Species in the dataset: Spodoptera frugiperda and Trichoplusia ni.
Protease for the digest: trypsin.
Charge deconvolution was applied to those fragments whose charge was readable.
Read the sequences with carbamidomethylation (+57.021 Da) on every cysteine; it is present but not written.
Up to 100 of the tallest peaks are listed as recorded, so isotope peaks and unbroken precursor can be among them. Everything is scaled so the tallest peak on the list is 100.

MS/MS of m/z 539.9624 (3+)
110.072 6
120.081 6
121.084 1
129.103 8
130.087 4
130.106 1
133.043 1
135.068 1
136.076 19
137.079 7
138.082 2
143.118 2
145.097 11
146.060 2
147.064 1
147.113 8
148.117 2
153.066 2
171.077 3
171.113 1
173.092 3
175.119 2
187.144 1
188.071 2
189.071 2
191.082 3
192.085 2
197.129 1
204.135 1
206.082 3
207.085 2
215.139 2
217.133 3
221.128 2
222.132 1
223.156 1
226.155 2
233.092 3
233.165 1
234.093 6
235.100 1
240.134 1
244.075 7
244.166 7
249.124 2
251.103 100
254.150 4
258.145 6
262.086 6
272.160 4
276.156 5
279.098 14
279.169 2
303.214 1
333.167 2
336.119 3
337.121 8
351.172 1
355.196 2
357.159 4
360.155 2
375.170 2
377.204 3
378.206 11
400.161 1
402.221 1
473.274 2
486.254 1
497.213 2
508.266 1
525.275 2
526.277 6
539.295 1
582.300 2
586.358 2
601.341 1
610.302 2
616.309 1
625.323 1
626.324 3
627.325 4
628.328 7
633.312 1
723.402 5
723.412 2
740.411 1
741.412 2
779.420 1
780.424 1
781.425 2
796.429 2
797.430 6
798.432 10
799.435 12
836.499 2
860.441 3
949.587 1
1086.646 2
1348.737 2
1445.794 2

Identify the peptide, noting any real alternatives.
TAPFDHLLHITQPK (confidence 0.99)

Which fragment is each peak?
147.113 y1; 244.166 y2; 473.274 y4; 586.358 y5; 723.412 y6; 836.499 y7; 949.587 y8; 1086.646 y9; 601.341 y10++; 1348.737 y11; 1445.794 y12; 723.402 y12++; 173.092 b2; 129.103 y1-H2O; 130.087 y1-NH3; 226.155 y2-H2O; 355.196 y3-NH3; 145.097 a2; 110.072 imm(H); 120.081 imm(F); 121.084 imm(F) 13C; 130.106 y1-H2O 13C; 148.117 y1 13C

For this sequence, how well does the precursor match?
The m/z calculates to 539.9631, so the error is -1.3 ppm.

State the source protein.
Protein EFR3 homolog cmp44E isoform X1 (LOC118277304, A0A9R0DSL2, Spodoptera frugiperda), residues 773 to 786.

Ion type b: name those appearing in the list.
b2.

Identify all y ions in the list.
y1, y2, y4, y5, y6, y7, y8, y9, y10, y11 and y12.